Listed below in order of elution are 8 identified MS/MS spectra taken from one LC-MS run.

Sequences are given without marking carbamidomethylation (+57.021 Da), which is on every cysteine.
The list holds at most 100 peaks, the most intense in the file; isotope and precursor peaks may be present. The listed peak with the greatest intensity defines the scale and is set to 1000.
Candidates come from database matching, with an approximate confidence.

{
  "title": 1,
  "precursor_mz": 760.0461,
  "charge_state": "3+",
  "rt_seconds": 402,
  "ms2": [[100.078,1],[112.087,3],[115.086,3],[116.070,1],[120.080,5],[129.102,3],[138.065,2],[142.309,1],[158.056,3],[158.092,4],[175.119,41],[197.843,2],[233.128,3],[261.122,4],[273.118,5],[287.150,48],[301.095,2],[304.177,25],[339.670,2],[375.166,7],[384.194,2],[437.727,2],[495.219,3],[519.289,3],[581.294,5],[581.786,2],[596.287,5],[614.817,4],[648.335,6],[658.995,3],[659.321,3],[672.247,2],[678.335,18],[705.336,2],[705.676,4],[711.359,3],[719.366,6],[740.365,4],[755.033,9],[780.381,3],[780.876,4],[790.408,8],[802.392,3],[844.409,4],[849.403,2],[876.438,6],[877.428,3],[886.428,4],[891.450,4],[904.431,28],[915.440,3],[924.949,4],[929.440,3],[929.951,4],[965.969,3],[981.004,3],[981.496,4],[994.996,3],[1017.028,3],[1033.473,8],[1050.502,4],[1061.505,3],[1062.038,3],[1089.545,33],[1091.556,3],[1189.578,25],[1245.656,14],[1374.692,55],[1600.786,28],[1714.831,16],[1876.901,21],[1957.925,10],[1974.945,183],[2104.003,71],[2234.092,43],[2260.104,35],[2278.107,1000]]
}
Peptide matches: {"FRPYNPEERPTTAAGTSLDR": "highly likely, 90%"}
Formula: C98H152N30O33; Calculated monoisotopic mass: 2277.1138 Da; Precursor mass error: +1.2 ppm; Share of listed intensity explained: 88%; Neutral mass: 2277.116 Da
Identified fragments: 112.09 = Imm-R-NH3 | 120.08 = Imm-F | 158.09 = y1-NH3 | 175.12 = y1 | 273.12 = y2-NH3 | 287.15 = b2-NH3 | 304.18 = b2 | 339.67 = b5^2 | 375.17 = internal-PYN | 614.82 = y12-NH3^2 | 648.34 = y6 | 678.34 = b5 | 719.37 = y7 | 780.38 = b13^2 | 780.88 = b13^2 isotope | 790.41 = y8 | 844.41 = b15^2 | 849.40 = y16-NH3^2 | 876.44 = a7 | 891.45 = y9 | 904.43 = b7 | 929.44 = b17-H2O^2 | 995.00 = b18^2 | 1033.47 = b8 | 1089.55 = y11 | 1189.58 = b9 | 1245.66 = y12 | 1374.69 = y13 | 1600.79 = y15 | 1714.83 = y16 | 1957.93 = y18-NH3 | 1974.95 = y18 | 2104.00 = b19 | 2278.11 = prec

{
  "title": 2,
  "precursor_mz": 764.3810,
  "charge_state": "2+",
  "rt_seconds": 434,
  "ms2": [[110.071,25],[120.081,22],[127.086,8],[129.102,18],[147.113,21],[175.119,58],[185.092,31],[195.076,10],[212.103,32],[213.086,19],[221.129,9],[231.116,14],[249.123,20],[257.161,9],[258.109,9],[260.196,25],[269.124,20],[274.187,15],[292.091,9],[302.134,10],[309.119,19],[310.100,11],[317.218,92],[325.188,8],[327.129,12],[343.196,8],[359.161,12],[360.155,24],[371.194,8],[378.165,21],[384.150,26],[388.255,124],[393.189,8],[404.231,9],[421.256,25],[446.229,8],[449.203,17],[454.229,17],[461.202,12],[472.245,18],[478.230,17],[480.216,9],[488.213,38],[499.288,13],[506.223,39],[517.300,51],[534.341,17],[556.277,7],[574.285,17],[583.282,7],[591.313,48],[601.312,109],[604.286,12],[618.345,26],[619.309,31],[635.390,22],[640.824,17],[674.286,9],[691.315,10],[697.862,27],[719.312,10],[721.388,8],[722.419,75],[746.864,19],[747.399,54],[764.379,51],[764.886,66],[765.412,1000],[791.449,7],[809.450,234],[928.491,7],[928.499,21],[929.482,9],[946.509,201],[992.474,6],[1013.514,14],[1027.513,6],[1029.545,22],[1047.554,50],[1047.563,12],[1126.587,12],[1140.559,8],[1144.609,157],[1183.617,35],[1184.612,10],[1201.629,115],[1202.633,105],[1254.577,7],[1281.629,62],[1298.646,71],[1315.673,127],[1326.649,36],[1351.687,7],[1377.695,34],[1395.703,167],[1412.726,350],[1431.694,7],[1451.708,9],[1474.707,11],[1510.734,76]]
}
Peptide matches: {"DPNGPTHSSTLFVR": "almost certain, 99%"}
Formula: C66H102N20O22; Calculated monoisotopic mass: 1526.7478 Da; Precursor mass error: -0.2 ppm; Share of listed intensity explained: 53%; Neutral mass: 1526.747 Da
Identified fragments: 110.07 = Imm-H | 120.08 = Imm-F | 175.12 = y1 | 185.09 = a2 | 195.08 = b2-H2O | 212.10 = internal-PN | 213.09 = b2 | 257.16 = y2-NH3 | 269.12 = internal-PNG | 274.19 = y2 | 309.12 = b3-H2O | 310.10 = b3-NH3 | 327.13 = b3 | 360.16 = b7^2 | 384.15 = b4 | 393.19 = internal-GPTH | 404.23 = y3-NH3 | 421.26 = y3 | 534.34 = y4 | 601.31 = y11^2 | 604.29 = internal-PNGPTH | 635.39 = y5 | 691.32 = a7 | 697.86 = y13-H2O^2 | 719.31 = b7 | 722.42 = y6 | 764.38 = prec^2 | 764.89 = prec^2 isotope | 791.45 = y7-H2O | 809.45 = y7 | 928.50 = y8-H2O | 929.48 = y8-NH3 | 946.51 = y8 | 1029.55 = y9-H2O | 1047.55 = y9 | 1126.59 = y10-H2O | 1144.61 = y10 | 1183.62 = y11-H2O | 1184.61 = y11-H2O isotope | 1201.63 = y11 | 1202.63 = y11 isotope | 1254.58 = b12 | 1298.65 = y12-NH3 | 1315.67 = y12 | 1395.70 = y13-NH3 | 1412.73 = y13

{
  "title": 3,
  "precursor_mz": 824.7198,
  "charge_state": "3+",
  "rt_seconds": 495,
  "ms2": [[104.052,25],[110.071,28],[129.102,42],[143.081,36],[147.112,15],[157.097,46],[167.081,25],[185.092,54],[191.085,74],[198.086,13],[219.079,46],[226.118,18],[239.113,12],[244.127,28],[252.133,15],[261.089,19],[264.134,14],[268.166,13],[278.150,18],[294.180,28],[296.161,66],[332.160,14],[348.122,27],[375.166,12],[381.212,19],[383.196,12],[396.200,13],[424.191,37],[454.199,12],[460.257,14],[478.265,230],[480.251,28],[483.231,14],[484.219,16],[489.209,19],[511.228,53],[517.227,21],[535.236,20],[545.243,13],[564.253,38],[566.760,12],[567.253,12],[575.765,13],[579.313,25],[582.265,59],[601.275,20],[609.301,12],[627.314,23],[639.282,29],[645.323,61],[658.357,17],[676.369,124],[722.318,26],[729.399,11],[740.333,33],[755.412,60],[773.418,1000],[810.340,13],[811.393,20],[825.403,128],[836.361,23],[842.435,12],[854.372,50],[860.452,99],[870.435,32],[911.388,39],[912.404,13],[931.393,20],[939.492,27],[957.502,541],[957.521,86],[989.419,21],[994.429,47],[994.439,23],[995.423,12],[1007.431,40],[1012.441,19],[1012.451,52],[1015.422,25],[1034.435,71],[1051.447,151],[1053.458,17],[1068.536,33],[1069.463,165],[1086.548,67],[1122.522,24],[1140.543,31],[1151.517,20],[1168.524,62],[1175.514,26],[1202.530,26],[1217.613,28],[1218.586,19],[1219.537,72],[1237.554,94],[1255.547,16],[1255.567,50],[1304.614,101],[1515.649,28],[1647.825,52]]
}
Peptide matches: {"GQTHSAGTNGTGVSMEPSPPTPSFK": "almost certain, 99%"}
Formula: C104H162N30O38S; Calculated monoisotopic mass: 2471.1387 Da; Precursor mass error: -0.5 ppm; Share of listed intensity explained: 78%; Neutral mass: 2471.138 Da
Identified fragments: 104.05 = Imm-M | 110.07 = Imm-H | 129.10 = y1-H2O | 147.11 = y1 | 157.10 = internal-GV | 167.08 = internal-PS-H2O | 185.09 = internal-PS | 191.09 = internal-SM-CO | 219.08 = internal-SM | 226.12 = internal-GVS-H2O | 239.11 = internal-TH | 244.13 = internal-GVS | 261.09 = internal-ME | 278.15 = internal-PPT-H2O | 294.18 = y2 | 296.16 = internal-PPT | 332.16 = internal-PSF | 348.12 = internal-SME | 381.21 = y3 | 396.20 = a4 | 424.19 = b4 | 460.26 = y4-H2O | 478.27 = y4 | 483.23 = a5 | 511.23 = b5 | 535.24 = b12^2 | 564.25 = b6-H2O | 575.77 = b13-H2O^2 | 579.31 = y5 | 582.27 = b6 | 609.30 = y11^2 | 627.31 = internal-PPTPSF | 639.28 = b7 | 658.36 = y6-H2O | 676.37 = y6 | 722.32 = b8-H2O | 740.33 = b8 | 755.41 = y7-H2O | 773.42 = y7 | 836.36 = b9-H2O | 842.44 = y8-H2O | 854.37 = b9 | 860.45 = y8 | 911.39 = b10 | 939.49 = y9-H2O | 957.50 = y9 | 989.42 = b21-NH3^2 | 994.43 = b11-H2O | 1012.44 = b11 | 1051.45 = b12-H2O | 1068.54 = y10-H2O | 1069.46 = b12 | 1086.55 = y10 | 1140.54 = a13 | 1151.52 = b13-NH3 | 1168.52 = b13 | 1237.55 = b14-H2O | 1255.57 = b14 | 1304.61 = y12 | 1515.65 = b16

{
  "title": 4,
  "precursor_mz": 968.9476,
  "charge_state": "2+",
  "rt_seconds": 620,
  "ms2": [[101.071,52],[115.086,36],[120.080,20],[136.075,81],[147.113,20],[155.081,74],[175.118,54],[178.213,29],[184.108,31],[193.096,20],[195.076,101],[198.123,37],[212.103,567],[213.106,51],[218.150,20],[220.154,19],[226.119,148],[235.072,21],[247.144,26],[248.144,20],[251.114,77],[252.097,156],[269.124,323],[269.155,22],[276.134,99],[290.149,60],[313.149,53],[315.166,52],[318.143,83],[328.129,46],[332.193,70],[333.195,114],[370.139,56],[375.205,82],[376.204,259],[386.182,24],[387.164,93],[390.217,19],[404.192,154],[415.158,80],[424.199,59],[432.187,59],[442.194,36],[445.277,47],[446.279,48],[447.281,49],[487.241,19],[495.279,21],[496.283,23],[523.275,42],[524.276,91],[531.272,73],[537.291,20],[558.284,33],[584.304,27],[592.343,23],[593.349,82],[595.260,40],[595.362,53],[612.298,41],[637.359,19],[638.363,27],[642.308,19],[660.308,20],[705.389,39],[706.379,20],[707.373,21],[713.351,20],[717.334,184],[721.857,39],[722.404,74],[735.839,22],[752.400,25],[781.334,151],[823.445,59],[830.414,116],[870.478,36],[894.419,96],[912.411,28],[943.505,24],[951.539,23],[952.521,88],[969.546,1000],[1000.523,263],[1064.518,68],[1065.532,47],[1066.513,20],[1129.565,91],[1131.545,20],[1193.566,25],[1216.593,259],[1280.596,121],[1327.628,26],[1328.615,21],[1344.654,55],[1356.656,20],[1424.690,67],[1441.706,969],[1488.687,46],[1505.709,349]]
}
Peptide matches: {"NPGYPQSEGLLGECM[Oxidation]IR": "almost certain, 99%"}
Formula: C81H129N23O28S2; Calculated monoisotopic mass: 1935.8819 Da; Precursor mass error: -0.6 ppm; Share of listed intensity explained: 55%; Neutral mass: 1935.881 Da
Identified fragments: 101.07 = Imm-Q | 136.08 = Imm-Y | 175.12 = y1 | 184.11 = a2 | 195.08 = b2-NH3 | 212.10 = b2 | 213.11 = b2 isotope | 251.11 = b3-H2O | 252.10 = b3-NH3 | 269.12 = b3 | 313.15 = internal-PQS | 318.14 = internal-PGY | 404.19 = a4 | 415.16 = b4-NH3 | 432.19 = b4 | 442.19 = internal-PQSE | 531.27 = y4-CH4SO | 612.30 = internal-PQSEGL | 660.31 = y5-CH4SO | 717.33 = y6-CH4SO | 781.33 = y6 | 830.41 = y7-CH4SO | 894.42 = y7 | 943.51 = y8-CH4SO | 1000.52 = y9-CH4SO | 1064.52 = y9 | 1129.57 = y10-CH4SO | 1193.57 = y10 | 1216.59 = y11-CH4SO | 1280.60 = y11 | 1344.65 = y12-CH4SO | 1441.71 = y13-CH4SO | 1488.69 = y13-NH3 | 1505.71 = y13

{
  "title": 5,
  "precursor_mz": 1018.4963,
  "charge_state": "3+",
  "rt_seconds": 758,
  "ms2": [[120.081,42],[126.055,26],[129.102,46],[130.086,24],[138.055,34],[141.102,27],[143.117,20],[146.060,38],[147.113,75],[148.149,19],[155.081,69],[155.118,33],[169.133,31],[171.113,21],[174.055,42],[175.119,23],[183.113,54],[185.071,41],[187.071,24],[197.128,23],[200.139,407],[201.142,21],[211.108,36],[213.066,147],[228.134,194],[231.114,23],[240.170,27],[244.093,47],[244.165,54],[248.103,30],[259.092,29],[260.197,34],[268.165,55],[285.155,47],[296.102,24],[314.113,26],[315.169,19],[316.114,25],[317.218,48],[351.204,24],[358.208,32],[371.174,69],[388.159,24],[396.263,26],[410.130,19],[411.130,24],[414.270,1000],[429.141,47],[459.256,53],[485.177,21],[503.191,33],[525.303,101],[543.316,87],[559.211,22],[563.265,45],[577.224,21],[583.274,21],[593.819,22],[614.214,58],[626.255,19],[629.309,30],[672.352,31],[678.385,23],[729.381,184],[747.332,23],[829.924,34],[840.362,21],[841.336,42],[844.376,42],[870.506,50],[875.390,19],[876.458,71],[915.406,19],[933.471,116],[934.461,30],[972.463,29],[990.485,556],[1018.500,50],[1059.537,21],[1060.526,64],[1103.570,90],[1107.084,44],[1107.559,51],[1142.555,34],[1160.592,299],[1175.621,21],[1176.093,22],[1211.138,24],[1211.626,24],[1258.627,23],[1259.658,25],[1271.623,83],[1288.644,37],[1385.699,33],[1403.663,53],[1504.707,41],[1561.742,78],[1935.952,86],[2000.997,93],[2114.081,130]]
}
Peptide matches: {"EEMQDAHVILNDITEECRPPSSLITR": "highly likely, 90%"}
Formula: C127H209N37O46S2; Calculated monoisotopic mass: 3052.4594 Da; Precursor mass error: +2.5 ppm; Share of listed intensity explained: 8%; Neutral mass: 3052.467 Da
Identified fragments: 175.12 = y1 | 259.09 = b2 | 593.82 = y10^2 | 829.92 = y14^2 | 870.51 = y8 | 1107.08 = y19^2 | 1175.62 = y20^2 | 1211.14 = y21^2 | 1259.66 = y22-H2O^2 | 2001.00 = y17 | 2114.08 = y18

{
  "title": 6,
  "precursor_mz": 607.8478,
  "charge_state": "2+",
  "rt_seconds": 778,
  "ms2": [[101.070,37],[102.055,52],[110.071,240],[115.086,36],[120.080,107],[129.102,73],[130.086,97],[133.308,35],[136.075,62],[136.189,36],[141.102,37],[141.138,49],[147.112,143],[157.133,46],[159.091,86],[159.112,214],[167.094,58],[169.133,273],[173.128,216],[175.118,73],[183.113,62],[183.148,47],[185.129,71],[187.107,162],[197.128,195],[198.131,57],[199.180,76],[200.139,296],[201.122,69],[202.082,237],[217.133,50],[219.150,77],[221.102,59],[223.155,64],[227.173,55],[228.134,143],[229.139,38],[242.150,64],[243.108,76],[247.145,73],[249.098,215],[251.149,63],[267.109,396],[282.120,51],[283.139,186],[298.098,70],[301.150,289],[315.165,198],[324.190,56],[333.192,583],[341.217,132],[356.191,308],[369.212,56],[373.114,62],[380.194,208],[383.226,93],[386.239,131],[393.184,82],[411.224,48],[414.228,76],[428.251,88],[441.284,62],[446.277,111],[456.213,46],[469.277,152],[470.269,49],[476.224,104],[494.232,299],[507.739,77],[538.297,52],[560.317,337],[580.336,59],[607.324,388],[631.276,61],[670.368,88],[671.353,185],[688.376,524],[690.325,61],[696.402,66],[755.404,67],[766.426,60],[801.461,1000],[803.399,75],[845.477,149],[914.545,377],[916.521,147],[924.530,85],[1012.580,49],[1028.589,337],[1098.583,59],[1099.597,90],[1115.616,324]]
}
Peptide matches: {"VSNLLQNIWK": "almost certain, 99%"}
Formula: C56H91N15O15; Calculated monoisotopic mass: 1213.6819 Da; Precursor mass error: -0.7 ppm; Share of listed intensity explained: 54%; Neutral mass: 1213.681 Da
Identified fragments: 101.07 = Imm-Q | 129.10 = y1-H2O | 130.09 = y1-NH3 | 147.11 = y1 | 159.09 = Imm-W | 159.11 = a2 | 187.11 = b2 | 199.18 = internal-LL-CO | 200.14 = internal-NL-CO | 202.08 = internal-SN | 227.17 = internal-LL | 228.13 = internal-NL | 229.14 = internal-NL isotope | 242.15 = internal-LQ | 243.11 = internal-QN | 283.14 = b3-H2O | 301.15 = b3 | 315.17 = internal-SNL | 333.19 = y2 | 341.22 = internal-NLL | 356.19 = internal-LQN | 428.25 = internal-SNLL | 446.28 = y3 | 469.28 = internal-NLLQ | 560.32 = y4 | 671.35 = y5-NH3 | 688.38 = y5 | 801.46 = y6 | 914.55 = y7 | 1028.59 = y8 | 1098.58 = y9-NH3 | 1115.62 = y9

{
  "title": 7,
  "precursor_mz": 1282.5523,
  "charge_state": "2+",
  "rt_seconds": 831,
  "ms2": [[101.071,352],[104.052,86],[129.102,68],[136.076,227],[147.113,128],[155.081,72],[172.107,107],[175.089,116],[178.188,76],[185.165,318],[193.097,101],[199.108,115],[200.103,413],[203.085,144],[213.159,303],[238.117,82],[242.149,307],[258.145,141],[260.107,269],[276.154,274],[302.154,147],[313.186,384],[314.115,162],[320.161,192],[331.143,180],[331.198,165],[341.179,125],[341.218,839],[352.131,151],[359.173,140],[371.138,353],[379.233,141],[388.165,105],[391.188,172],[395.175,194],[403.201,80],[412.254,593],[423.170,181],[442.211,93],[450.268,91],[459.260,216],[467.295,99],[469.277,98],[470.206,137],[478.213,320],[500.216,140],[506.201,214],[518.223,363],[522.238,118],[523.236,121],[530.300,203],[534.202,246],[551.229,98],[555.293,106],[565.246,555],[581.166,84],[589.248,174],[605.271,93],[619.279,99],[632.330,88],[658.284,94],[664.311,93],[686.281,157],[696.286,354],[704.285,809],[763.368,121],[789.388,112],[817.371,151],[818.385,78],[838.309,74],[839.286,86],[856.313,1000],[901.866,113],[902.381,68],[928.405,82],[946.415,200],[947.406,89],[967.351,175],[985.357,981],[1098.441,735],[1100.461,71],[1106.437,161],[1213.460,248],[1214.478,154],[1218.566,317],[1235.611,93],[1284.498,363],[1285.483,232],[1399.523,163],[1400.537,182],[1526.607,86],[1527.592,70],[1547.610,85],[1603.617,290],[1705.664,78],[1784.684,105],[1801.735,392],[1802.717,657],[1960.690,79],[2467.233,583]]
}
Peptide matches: {"VLQAMGYPTGFDADIECMSSDEK": "almost certain, 99%"}
Formula: C108H166N26O40S3; Calculated monoisotopic mass: 2563.0917 Da; Precursor mass error: -0.6 ppm; Share of listed intensity explained: 59%; Neutral mass: 2563.090 Da
Identified fragments: 101.07 = Imm-Q | 104.05 = Imm-M | 129.10 = y1-H2O | 136.08 = Imm-Y | 147.11 = y1 | 172.11 = internal-QA-CO | 175.09 = internal-AM-CO | 185.17 = a2 | 199.11 = internal-PT | 200.10 = internal-QA | 203.09 = internal-AM | 213.16 = b2 | 242.15 = internal-LQ | 258.15 = y2-H2O | 260.11 = internal-AMG | 276.15 = y2 | 313.19 = internal-LQA | 331.14 = internal-QAM | 341.22 = b3 | 352.13 = internal-MGY | 388.17 = internal-QAMG | 391.19 = y3 | 412.25 = b4 | 423.17 = internal-AMGY | 478.21 = y4 | 518.22 = internal-PTGFD | 534.20 = internal-IECM | 565.25 = y5 | 696.29 = y6 | 763.37 = b7 | 838.31 = y7-H2O | 839.29 = y7-NH3 | 856.31 = y7 | 967.35 = y8-H2O | 985.36 = y8 | 1098.44 = y9 | 1213.46 = y10 | 1284.50 = y11 | 1399.52 = y12 | 1400.54 = y12 isotope | 1603.62 = y14 | 1784.68 = y16-NH3 | 1801.74 = y16

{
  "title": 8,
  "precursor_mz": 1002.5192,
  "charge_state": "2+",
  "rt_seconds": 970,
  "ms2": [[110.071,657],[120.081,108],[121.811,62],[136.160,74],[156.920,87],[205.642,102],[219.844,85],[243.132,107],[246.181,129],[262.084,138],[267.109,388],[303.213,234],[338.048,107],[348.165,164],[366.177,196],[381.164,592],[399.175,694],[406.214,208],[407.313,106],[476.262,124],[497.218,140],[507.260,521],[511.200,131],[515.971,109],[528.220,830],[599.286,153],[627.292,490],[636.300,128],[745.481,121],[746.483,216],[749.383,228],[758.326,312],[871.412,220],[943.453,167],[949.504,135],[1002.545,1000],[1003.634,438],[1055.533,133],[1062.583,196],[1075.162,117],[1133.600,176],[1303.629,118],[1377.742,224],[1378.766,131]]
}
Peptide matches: {"NFHEVMLALTVLETCVK": "almost certain, 99%"}
Formula: C89H146N22O26S2; Calculated monoisotopic mass: 2003.0220 Da; Precursor mass error: +0.9 ppm; Share of listed intensity explained: 67%; Neutral mass: 2003.024 Da
Identified fragments: 110.07 = Imm-H | 120.08 = Imm-F | 243.13 = internal-LE | 246.18 = y2 | 262.08 = internal-TC | 267.11 = internal-HE | 348.17 = internal-HEV-H2O | 366.18 = internal-HEV | 381.16 = b3-H2O | 399.18 = b3 | 406.21 = y3 | 497.22 = internal-HEVM | 507.26 = y4 | 511.20 = b4-NH3 | 528.22 = b4 | 627.29 = b5 | 636.30 = y5 | 749.38 = y6 | 758.33 = b6 | 871.41 = b7 | 949.50 = y8 | 1055.53 = b9 | 1062.58 = y9 | 1133.60 = y10 | 1377.74 = y12

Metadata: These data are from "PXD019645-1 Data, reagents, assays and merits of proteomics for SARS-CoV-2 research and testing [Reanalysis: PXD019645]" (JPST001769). Proteolysis was carried out with trypsin. Instrument = Orbitrap Fusion Lumos.